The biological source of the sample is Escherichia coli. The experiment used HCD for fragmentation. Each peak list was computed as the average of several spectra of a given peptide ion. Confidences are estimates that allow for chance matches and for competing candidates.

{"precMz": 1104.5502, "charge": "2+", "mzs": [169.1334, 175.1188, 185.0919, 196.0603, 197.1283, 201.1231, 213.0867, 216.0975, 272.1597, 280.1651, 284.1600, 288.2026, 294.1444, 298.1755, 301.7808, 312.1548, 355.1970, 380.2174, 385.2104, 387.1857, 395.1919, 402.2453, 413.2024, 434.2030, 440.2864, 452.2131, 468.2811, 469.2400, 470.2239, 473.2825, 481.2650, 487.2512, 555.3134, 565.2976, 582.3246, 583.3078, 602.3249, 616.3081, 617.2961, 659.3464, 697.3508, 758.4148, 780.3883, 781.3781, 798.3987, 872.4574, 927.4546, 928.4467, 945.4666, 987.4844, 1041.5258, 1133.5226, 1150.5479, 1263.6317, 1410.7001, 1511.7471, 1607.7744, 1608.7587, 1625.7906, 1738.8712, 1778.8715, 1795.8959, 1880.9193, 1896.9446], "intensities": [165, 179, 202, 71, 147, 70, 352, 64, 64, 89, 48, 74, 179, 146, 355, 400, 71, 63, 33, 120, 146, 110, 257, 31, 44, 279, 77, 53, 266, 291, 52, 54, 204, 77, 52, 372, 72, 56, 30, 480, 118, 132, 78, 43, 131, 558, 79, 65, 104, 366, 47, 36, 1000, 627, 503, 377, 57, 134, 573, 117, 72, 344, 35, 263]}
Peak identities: {"175.12": "y1", "288.20": "y2", "402.25": "y3", "473.28": "y4", "602.32": "y5", "659.35": "y6", "758.41": "y7", "872.46": "y8", "987.48": "y9", "1150.55": "y10", "1263.63": "y11", "1410.70": "y12", "1511.75": "y13", "1625.79": "y14", "1738.87": "y15", "1795.90": "y16", "1896.94": "y17", "213.09": "b2", "312.15": "b3", "413.20": "b4", "470.22": "b5", "583.31": "b6", "697.35": "b7", "798.40": "b8", "945.47": "b9", "1133.52": "y10-NH3", "1607.77": "y14-H2O", "1608.76": "y14-NH3", "1778.87": "y16-NH3", "294.14": "b3-H2O", "395.19": "b4-H2O", "452.21": "b5-H2O", "565.30": "b6-H2O", "780.39": "b8-H2O", "781.38": "b8-NH3", "927.45": "b9-H2O", "928.45": "b9-NH3", "1041.53": "b10-NH3", "185.09": "a2", "284.16": "a3", "385.21": "a4", "555.31": "a6", "169.13": "internal PV-CO", "197.13": "internal PV", "201.12": "internal VT", "216.10": "internal NT", "272.16": "internal TGL", "280.17": "internal PVT-H2O", "298.18": "internal PVT", "355.20": "internal PVTG", "468.28": "internal PVTGL", "582.32": "internal PVTGLN"}
Proposed sequence: DPVTGLNTFIYDNVGEANIR
Chance of being right: 99%
PTMs: none; Molecular formula: C97H150N26O33; Theoretical neutral mass: 2207.0859 Da; Backbone bonds with an ion: 18 of 19; Order not shown by the fragments: D1-P2